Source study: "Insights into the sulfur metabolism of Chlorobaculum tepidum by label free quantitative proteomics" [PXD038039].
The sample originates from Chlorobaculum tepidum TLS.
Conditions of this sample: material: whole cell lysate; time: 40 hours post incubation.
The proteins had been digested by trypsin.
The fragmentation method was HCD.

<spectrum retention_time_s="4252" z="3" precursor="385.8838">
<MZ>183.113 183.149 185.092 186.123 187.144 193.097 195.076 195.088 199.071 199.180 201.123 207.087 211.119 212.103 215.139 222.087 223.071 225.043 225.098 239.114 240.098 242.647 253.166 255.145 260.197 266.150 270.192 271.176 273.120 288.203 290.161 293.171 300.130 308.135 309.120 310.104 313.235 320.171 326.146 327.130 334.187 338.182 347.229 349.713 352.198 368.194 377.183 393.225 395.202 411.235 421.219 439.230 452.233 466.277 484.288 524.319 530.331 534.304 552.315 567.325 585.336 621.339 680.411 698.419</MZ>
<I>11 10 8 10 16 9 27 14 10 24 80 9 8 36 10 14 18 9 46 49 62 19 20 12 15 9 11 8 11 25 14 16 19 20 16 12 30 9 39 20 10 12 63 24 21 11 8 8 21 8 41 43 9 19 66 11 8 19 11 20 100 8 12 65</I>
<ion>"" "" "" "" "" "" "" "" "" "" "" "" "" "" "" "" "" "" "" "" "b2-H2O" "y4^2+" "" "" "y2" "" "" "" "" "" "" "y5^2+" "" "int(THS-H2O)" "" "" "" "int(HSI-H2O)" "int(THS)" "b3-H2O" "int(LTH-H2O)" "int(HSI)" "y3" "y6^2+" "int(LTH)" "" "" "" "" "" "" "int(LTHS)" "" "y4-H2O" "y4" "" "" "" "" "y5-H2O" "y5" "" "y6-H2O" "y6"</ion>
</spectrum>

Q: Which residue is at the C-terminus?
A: Lysine, i.e. K.

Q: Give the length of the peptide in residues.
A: 10 residues.

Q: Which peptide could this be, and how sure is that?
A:
1) EQSLLTHSIK (confident)